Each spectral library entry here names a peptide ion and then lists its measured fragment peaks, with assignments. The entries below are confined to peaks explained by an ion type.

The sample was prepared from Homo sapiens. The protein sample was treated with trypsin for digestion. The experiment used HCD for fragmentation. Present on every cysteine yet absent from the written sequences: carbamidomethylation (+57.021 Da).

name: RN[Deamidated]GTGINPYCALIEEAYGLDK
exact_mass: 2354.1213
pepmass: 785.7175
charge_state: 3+
mz: [714.3542, 136.0764, 924.4347, 215.1398, 1037.5165, 243.1347, 102.0558, 1381.6705, 233.1290, 147.1136, 262.1416, 432.2454, 600.3124, 406.2090, 603.2737, 129.1030, 372.1776, 795.3918, 1221.6315, 1205.5386, 225.1244, 272.1364, 354.1680, 595.3157, 974.4693, 1150.5984, 567.7592, 375.2266, 199.1816, 357.6827, 130.0871, 1318.6298, 666.3501, 487.2296, 201.1236, 133.0434, 200.1396, 659.8141, 228.1342, 185.1288, 716.3511, 157.1341, 572.3134, 261.1238, 594.7584, 171.1129, 229.1180, 686.3589, 212.1033, 487.7384, 216.0983, 227.1756, 397.6927, 232.0744, 345.1630, 821.3902]
relInt: [100, 65, 54, 48, 42, 34, 28, 27, 27, 25, 24, 23, 23, 21, 21, 20, 20, 19, 19, 17, 17, 17, 16, 15, 15, 15, 14, 14, 13, 13, 13, 12, 12, 12, 11, 10, 10, 9, 9, 8, 7, 7, 7, 7, 7, 7, 7, 7, 6, 6, 6, 6, 6, 6, 4, 4]
ion: ["b7", "imm(Y)", "y8", "int. IE-CO", "y9", "int. IE", "imm(E)", "y12", "int. PY-CO", "y1", "y2", "y4", "b6", "b8^2+", "b11^2+", "y1-H2O", "int. IEE", "y7", "y11", "b11", "int. IE-H2O", "b2", "int. IEE-H2O", "y5", "b9", "y10", "b10^2+", "y3", "int. LI-CO", "b7^2+", "y1-NH3", "b12", "y6", "b5", "int. LD-CO", "imm(C(cam))", "int. IN-CO", "b12^2+", "int. IN", "int. AL", "b13^2+", "int. AL-CO", "a6", "int. PY", "b11-NH3^2+", "int. GI", "int. LD", "a7", "int. NP", "b9^2+", "int. GTG", "int. LI", "b8-NH3^2+", "int. CA", "int. CAL", "y14^2+"]
Confidence in the match: near certain, 99%

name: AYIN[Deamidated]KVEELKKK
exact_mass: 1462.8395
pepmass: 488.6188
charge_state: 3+
mz: [129.1023, 136.0756, 207.1126, 147.1128, 615.3764, 130.0862, 558.8342, 235.1073, 873.5414, 774.4723, 501.3216, 606.3723, 275.2074, 696.9089, 257.1962, 102.0552, 549.8281, 464.9392, 516.3849, 492.8115, 492.3145, 645.4287, 403.3024, 357.2129, 1001.6311]
relInt: [100, 68, 63, 31, 31, 19, 18, 15, 15, 15, 13, 10, 10, 8, 6, 6, 4, 4, 4, 4, 4, 3, 3, 3, 3]
ion: ["y1-H2O", "imm(Y)", "a2", "y1", "y10^2+", "y1-NH3", "y9^2+", "b2", "y7", "y6", "y8^2+", "y10-H2O^2+", "y2", "y11^2+", "y2-H2O", "imm(E)", "y9-H2O^2+", "y11^3+", "y4", "y8-NH3^2+", "y8-H2O^2+", "y5", "y3", "int. IN[Deamidated]K", "y8"]
Confidence in the match: near certain, 99%

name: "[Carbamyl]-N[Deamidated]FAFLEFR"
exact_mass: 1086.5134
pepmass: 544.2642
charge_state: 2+
mz: [120.0807, 782.4199, 711.3829, 322.1871, 564.3136, 306.1086, 175.1191, 451.2303, 305.1611, 377.1460, 219.1124, 243.1340, 233.1644, 278.1134, 191.1179, 159.0402, 158.0923, 390.2034, 289.0823, 929.4880, 332.1983, 261.1598]
relInt: [100, 75, 56, 47, 38, 35, 19, 17, 12, 12, 10, 9, 9, 8, 8, 7, 7, 7, 5, 4, 4, 4]
ion: ["imm(F)", "y6", "y5", "y2", "y4", "b2", "y1", "y3", "y2-NH3", "b3", "int. FA", "int. LE", "int. FL-CO", "a2", "int. FA-CO", "b1", "y1-NH3", "int. FLE", "b2-NH3", "y7", "int. AFL", "int. FL"]
Confidence in the match: near certain, 99%